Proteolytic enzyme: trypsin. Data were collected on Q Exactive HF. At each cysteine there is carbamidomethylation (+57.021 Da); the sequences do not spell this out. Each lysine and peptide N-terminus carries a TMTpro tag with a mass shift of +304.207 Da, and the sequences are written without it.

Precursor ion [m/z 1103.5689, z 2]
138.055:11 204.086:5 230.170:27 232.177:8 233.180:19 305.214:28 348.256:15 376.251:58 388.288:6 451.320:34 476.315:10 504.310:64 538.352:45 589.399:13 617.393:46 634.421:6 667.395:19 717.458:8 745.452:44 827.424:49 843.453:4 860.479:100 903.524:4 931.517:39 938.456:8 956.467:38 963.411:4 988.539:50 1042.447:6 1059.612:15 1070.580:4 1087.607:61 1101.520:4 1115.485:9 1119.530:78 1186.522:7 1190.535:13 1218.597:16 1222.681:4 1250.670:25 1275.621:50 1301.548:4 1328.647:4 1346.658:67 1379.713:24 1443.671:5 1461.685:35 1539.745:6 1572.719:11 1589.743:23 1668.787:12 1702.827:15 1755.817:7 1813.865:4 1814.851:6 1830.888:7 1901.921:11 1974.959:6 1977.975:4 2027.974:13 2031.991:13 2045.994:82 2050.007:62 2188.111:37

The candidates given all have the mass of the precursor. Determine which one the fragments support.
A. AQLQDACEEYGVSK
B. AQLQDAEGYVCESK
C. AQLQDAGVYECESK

The answer is AQLQDAGVYECESK, option C. Matched b and y ions stand at 16 for A, 20 for B and 26 for C.

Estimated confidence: confident
Peak assignments: 451.320 y1, 538.352 y2, 667.395 y3, 827.424 y4, 956.467 y5, 1119.530 y6, 1218.597 y7, 1275.621 y8, 1346.658 y9, 1461.685 y10, 1589.743 y11, 1702.827 y12, 1830.888 y13, 376.251 b1, 504.310 b2, 617.393 b3, 745.452 b4, 860.479 b5, 931.517 b6, 988.539 b7, 1087.607 b8, 1250.670 b9, 1379.713 b10, 1539.745 b11, 1668.787 b12, 1755.817 b13, 938.456 y5-H2O, 1101.520 y6-H2O, 1328.647 y9-H2O, 1443.671 y10-H2O, 1572.719 y11-NH3, 1813.865 y13-NH3, 843.453 b5-NH3, 1070.580 b8-NH3, 348.256 a1, 476.315 a2, 589.399 a3, 717.458 a4, 903.524 a6, 1059.612 a8, 1222.681 a9, 305.214 tag ion